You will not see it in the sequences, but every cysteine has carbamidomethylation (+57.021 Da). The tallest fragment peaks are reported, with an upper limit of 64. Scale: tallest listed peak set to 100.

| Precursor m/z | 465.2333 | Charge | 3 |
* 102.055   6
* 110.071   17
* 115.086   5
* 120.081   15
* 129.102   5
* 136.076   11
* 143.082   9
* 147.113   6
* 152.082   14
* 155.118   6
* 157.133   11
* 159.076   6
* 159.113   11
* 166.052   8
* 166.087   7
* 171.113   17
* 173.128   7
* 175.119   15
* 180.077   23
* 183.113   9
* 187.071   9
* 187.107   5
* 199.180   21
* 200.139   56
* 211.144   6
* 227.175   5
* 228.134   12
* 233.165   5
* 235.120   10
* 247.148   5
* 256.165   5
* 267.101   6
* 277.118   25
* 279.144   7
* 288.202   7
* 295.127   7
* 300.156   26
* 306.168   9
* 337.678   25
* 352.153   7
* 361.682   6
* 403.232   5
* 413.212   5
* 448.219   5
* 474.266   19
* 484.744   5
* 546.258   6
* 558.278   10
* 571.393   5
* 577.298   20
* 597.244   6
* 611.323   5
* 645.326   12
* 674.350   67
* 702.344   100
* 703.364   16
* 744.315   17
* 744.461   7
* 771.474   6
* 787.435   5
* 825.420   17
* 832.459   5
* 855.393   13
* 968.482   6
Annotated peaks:
- int(GEI), 300.156
- b1, 180.077
- y4, 474.266
- imm H, 110.071
- y1, 175.119
- imm F, 120.081
- a1, 152.082
- y7, 855.393
- y9²⁺, 558.278
- y5²⁺, 306.168
- y2, 288.202
- b2, 279.144
- y8, 968.482
- y6-H2O²⁺, 361.682
- imm E, 102.055
- y8²⁺, 484.744
- y5, 611.323
Top hit: (ac)-HVFIDEHGEIR
Probability: 99%
Formula: C62H92N18O19
Explained intensity: 24%
Cleavages seen: 8 of 10
Neutral mass: 1392.678 Da
Residues whose order the peaks leave open: D5-E6, G8-E9

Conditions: Experimental condition: run type: standard; material: synthetic tryptic peptide pool. Peptides were fragmented with HCD and the spectra were recorded on Orbitrap Fusion ETD. Source: synthetic peptides.